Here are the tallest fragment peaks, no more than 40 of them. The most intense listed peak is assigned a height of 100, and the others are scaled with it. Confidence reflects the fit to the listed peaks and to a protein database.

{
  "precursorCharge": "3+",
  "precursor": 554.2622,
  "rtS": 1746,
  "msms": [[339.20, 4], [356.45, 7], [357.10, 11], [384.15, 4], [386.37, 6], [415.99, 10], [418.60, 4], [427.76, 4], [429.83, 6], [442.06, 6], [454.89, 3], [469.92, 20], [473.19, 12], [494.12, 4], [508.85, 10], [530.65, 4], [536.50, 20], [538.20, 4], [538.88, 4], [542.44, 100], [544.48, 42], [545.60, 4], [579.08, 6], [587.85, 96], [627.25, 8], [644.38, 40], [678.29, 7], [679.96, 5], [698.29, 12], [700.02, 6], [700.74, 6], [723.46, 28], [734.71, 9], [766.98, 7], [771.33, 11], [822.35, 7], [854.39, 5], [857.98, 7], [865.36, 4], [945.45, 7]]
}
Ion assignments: 771.33 [y6]; 945.45 [y8 +SS]; 473.19 [y8(2+)]; 508.85 [y9(2+) +A]; 544.48 [y10(2+) +A]; 587.85 [y11(2+) +S]; 644.38 [y12(2+) +L]; 679.96 [y13(2+) +A]; 723.46 [y14(2+) +S]; 766.98 [y15(2+) +S]; 357.10 [b4-17]; 627.25 [b7-18]; 698.29 [b8-18]; 734.71 [b15-18(2+)]
Proposed peptide: QSSALSAASSAC(cam)DHIR (near certain, 99%)
Mods: carbamidomethylation on C12
Elemental formula: C65H109N23O26S
Calculated monoisotopic mass: 1659.7635 Da
Mass error: +0.8 ppm
Bond coverage: 9 of 15

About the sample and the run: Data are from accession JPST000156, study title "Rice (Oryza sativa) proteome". Sample source (organism): Oryza sativa. Experimental condition: material: undifferentiated cultured cells; extract: tryptic digest; fraction: SCX flow-through. Cleavage enzyme: trypsin. MS instrument: LTQ Orbitrap | fragmentation: CID. Low-resolution MS/MS; allow 0.5 m/z on fragment masses.